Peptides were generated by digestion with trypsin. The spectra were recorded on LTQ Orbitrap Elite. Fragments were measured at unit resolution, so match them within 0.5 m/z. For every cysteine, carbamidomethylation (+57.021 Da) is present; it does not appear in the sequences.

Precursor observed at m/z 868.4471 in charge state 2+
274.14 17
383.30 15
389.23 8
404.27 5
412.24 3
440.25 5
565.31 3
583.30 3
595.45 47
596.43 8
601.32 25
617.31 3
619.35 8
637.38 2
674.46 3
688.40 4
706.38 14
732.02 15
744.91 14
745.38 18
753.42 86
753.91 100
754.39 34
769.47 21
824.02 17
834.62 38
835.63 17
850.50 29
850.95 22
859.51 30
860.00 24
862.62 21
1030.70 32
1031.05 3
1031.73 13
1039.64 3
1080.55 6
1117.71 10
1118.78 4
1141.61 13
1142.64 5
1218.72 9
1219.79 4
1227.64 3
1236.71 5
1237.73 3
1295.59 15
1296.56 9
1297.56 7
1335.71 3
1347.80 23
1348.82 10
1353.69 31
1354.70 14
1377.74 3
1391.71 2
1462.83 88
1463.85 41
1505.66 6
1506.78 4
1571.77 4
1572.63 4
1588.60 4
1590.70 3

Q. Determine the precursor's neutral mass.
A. 1734.880 Da [(m/z − 1.00728) × 2].

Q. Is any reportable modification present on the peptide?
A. The answer is no.

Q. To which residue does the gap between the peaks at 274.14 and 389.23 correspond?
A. The gap amounts to 115.09; the matching residue is aspartate (D) at residue mass 115.03.

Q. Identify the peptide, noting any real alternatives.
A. {"LLRPDGPLPASTEDPSA": "99%"}

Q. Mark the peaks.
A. y3 274.14; b3 383.30; y4 389.23; b5 595.45; b5 isotope 596.43; y6-H2O 601.32; y6 619.35; b13²⁺ 674.46; y7-H2O 688.40; y7 706.38; b14²⁺ 732.02; b16²⁺ 824.02; a8 834.62; parent-H2O²⁺ 859.51; b8 862.62; b10 1030.70; b11 1117.71; b11 isotope 1118.78; y12 1141.61; y12 isotope 1142.64; b12 1218.72; b12 isotope 1219.79; y14-H2O 1335.71; b13 1347.80; b13 isotope 1348.82; y14 1353.69; y14 isotope 1354.70; b14 1462.83; b14 isotope 1463.85

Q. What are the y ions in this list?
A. y3, y4, y6, y7, y12 and y14.

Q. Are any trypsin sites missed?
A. None present.